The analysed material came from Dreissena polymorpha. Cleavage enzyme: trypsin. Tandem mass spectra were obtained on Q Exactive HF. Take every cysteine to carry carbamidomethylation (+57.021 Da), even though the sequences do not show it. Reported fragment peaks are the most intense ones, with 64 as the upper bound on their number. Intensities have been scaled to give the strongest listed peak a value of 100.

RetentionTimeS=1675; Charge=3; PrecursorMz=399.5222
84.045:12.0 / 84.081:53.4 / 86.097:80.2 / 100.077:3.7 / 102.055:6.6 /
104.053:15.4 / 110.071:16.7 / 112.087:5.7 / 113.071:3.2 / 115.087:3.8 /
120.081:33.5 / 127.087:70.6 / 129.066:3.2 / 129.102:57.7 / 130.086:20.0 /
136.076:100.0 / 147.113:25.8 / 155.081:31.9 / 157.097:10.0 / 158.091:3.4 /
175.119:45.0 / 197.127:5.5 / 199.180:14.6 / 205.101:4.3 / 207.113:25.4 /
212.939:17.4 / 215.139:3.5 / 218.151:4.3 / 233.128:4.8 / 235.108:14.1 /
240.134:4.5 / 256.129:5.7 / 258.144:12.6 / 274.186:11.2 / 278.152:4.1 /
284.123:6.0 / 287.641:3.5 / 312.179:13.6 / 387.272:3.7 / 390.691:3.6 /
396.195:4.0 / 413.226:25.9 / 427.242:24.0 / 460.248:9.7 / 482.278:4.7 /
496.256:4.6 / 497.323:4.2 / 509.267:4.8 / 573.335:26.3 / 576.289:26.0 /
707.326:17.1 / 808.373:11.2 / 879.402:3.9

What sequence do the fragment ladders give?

The precursor is at m/z 399.5222, its charge is 3+, and its neutral mass is 1195.545 Da.

y ladder (C-terminus first), start = water + proton (19.018):
y1 175.119: +156.101 = R
y2 312.179: +137.060 = H
y3 413.226: +101.047 = T
y4 576.289: +163.063 = Y
y5 707.326: +131.037 = M
y6 808.373: +101.047 = T
y7 879.402: +71.029 = A
MH+ exceeds the last y ion by 317.15, corresponding to a gap, left open

Result: (317.15 Da)ATMYTHR, incomplete where a mass is shown.

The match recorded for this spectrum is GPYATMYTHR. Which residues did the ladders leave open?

317.15: GPY, 317.138 by calculation
Total: 1195.544 Da calculated, 1195.545 Da from the precursor.

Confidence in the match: almost certain
Annotated peaks:
  136.08 immonium Y
  127.09 a2
  175.12 y1
  155.08 b2
  576.29 y4
  413.23 y3
  207.11 y3^2
  707.33 y5
  110.07 immonium H
  104.05 immonium M
  235.11 internal YA
  312.18 y2
  808.37 y6
  112.09 immonium R-NH3
  396.20 y3-NH3
  879.40 y7
  158.09 y1-NH3